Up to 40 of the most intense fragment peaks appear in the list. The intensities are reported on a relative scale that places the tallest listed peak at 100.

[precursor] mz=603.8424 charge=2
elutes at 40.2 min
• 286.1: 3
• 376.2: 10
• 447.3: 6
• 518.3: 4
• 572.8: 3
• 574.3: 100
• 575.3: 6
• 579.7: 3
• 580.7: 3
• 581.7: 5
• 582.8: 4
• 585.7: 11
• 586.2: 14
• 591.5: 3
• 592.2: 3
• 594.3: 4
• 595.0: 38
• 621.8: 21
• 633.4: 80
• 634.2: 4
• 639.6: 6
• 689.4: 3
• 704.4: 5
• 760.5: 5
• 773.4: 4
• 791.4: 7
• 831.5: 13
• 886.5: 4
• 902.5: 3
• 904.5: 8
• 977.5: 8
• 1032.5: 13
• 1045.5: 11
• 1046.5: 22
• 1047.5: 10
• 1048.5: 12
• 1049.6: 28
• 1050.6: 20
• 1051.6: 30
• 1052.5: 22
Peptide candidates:
1. (tmtpro)-AAADASLQR	near certain, 99%
Modifications: a TMTpro tag on the N-terminus; Calculated monoisotopic mass: 1205.6689 Da; Precursor error: +1.1 ppm; Bond coverage: 8 of 8; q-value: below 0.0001; Protein: L-fuco-beta-pyranose dehydrogenase (KY5_3860c, A0A291QBD4); Protein positions: 105-113; Protein's organism: Streptomyces formicae; Precursor neutral mass: 1205.670 Da; Order not fixed by the main ion series: none
Identified fragments: 286.1: y2-17, 376.2: b1, 447.3: b2, 518.3: b3, 574.3: y5, 575.3: y5 iso1, 595.0: precursor-18^2+, 633.4: b4, 634.2: b4 iso1, 689.4: y6, 704.4: b5, 760.5: y7, 773.4: b6-18, 791.4: b6, 831.5: y8, 886.5: b7-18, 904.5: b7, 1032.5: b8

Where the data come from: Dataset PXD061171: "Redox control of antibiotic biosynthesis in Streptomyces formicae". Sample species: Streptomyces formicae. Experimental condition: material: whole-cell biomass; medium: SFM agar; time: 5 days growth. Protease used: trypsin. Setup: Orbitrap Eclipse, CID. The fragment scans are low resolution (about ±0.5 m/z).